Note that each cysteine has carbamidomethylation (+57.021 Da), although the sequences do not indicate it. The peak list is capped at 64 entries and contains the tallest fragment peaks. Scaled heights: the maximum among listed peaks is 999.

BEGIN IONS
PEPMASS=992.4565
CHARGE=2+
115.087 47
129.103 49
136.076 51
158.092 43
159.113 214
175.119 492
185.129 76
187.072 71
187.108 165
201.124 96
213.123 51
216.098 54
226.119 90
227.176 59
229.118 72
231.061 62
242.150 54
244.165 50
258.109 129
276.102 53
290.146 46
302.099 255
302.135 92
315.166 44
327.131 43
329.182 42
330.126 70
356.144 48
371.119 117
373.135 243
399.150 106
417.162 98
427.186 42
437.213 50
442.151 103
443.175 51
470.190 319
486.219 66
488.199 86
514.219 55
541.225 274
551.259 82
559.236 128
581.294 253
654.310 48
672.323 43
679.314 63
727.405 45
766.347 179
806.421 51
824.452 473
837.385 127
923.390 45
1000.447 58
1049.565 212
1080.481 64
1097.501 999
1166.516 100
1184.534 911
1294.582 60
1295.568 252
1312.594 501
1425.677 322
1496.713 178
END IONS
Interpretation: SVDDAALQSPYASQNFDR
Estimated confidence: firm
Other contenders: nothing close
Chemical formula: C84H126N24O32; Calculated mass: 1982.8970 Da; Matched intensity: 76%; Backbone bonds with an ion: 16 of 17; Precursor neutral mass: 1982.898 Da; Order taken from the database: S1-V2
Marked peaks: y9 1097.501, y10 1184.534, y11 1312.594, y1 175.119, y12 1425.677, b5-H2O 470.190, b6-H2O 541.225, int DDA 302.099, y11-NH3 1295.568, int DDAA 373.135, a2 159.113, y6 766.347, y13 1496.713, b2 187.108, int DAA 258.109, b6 559.236, y7 837.385, b4-H2O 399.150, y10-H2O 1166.516, b4 417.162, b3 302.135, b5 488.199, y4 551.259, int AL 185.129, int DA 187.072, y9-NH3 1080.481, y5 679.314, int DD 231.061, y11-H2O 1294.582, y8 1000.447, int QS 216.098, int LQ 242.150, Imm-Y 136.076, y3 437.213, b7-H2O 654.310, y2 290.146, b7 672.323, y1-NH3 158.092, int LQS 329.182

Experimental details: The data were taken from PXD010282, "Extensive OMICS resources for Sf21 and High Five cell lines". Species listed for the study: Spodoptera frugiperda and Trichoplusia ni. Conditions of this sample: strain: Sf21; material: cells; extract: tryptic peptides, high pH reversed-phase prefractionated; method: MaxQuant Andromeda peak list, HCD FTMS. Cleaved with trypsin. The peak lists were processed by MaxQuant, which moves fragments of known charge to their 1+ m/z.